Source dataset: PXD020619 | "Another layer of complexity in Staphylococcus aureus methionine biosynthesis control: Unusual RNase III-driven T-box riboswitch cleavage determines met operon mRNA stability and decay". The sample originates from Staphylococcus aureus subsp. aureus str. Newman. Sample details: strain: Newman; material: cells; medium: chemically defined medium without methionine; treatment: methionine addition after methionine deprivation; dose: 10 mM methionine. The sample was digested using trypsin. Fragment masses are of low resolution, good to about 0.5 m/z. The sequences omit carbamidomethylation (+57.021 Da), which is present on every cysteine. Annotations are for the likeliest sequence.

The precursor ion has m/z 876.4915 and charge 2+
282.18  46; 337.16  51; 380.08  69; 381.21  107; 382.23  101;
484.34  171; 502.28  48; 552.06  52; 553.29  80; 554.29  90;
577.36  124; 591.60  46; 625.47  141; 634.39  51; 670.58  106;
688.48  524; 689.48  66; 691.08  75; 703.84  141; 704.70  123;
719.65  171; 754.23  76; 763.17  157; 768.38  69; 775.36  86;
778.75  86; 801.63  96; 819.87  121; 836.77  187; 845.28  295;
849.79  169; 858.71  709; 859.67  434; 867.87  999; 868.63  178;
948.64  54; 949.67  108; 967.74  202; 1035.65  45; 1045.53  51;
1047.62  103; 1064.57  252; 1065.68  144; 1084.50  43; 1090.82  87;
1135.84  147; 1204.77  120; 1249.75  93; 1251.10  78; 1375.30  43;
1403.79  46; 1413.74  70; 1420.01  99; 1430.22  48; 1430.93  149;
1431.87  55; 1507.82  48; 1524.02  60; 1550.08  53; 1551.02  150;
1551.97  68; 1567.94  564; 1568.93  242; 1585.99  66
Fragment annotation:
y5	591.60
y6	688.48
y8	967.74
y8^2+	484.34
y10^2+	577.36
y11^2+	634.39
y12^2+	691.08
y13^2+	719.65
y14^2+	763.17
y15^2+	819.87
b10	1064.57
b14	1430.93
b15	1567.94
y6-H2O	670.58
y8-H2O	949.67
y10-H2O	1135.84
y11-H2O	1249.75
y11-H2O^2+	625.47
y13-H2O	1420.01
y14-NH3	1507.82
b8-NH3	768.38
b10-NH3	1047.62
b14-NH3	1413.74
b15-H2O	1550.08
b15-NH3	1551.02
precursor-H2O^2+	867.87
y6 isotope	689.48
b10 isotope	1065.68
b14 isotope	1431.87
b15-NH3 isotope	1551.97
b15 isotope	1568.93
Interpretation: NLSGINGEIR[Label:13C(6)15N(4)]PGIVHR[Label:13C(6)15N(4)], 99%
Molecular formula: C62[13C]12H126N18[15N]8O22 | Precursor mass error: -1.2 ppm | Intensity explained: 57% | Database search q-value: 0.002 | Protein: Pseudouridine synthase (NWMN_1108, A0A0H3K874) | Observed mass: 1750.968 Da | Order taken from the database: G7-E8, I9-R10, G12-V14